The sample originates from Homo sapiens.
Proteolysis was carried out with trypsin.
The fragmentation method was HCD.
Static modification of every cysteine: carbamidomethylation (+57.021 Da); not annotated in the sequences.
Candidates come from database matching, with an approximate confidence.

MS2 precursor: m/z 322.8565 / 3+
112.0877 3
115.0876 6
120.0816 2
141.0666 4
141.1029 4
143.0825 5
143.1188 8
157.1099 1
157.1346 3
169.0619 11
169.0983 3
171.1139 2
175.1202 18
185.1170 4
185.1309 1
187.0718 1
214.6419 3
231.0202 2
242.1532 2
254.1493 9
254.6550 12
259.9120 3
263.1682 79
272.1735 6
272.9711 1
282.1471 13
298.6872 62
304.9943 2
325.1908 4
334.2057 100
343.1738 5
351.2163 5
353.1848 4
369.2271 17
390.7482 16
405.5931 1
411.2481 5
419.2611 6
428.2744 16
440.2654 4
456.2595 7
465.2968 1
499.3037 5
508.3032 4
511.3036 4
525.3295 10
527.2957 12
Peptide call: EGLAAPPRR (99%)
Modified residues: none
Chemical formula: C41H71N15O12
Calculated monoisotopic mass: 965.5407 Da
Cleavages seen: 7 of 8
Protein match: F-BAR domain only protein 1 (FCHO1, O14526)
Species: Homo sapiens
Measured neutral mass: 965.548 Da
Order taken from the database: P7-R8
Ion assignments:
- immonium R-NH3, 112.0877
- int. AA-CO, 115.0876
- int. AP-CO, 141.1029
- int. AA, 143.0825
- int. GL-CO, 143.1188
- y1-H2O, 157.1099
- int. LA-CO, 157.1346
- b2-H2O, 169.0619
- int. AP, 169.0983
- int. GL, 171.1139
- y1, 175.1202
- int. LA, 185.1309
- b2, 187.0718
- y3²⁺, 214.6419
- int. GLA, 242.1532
- y4-NH3²⁺, 254.6550
- y4²⁺, 263.1682
- b3-H2O, 282.1471
- y5²⁺, 298.6872
- y6²⁺, 334.2057
- int. PPR, 351.2163
- b4-H2O, 353.1848
- y7²⁺, 390.7482
- y3-NH3, 411.2481
- y8²⁺, 419.2611
- y3, 428.2744
- y4-NH3, 508.3032
- y4, 525.3295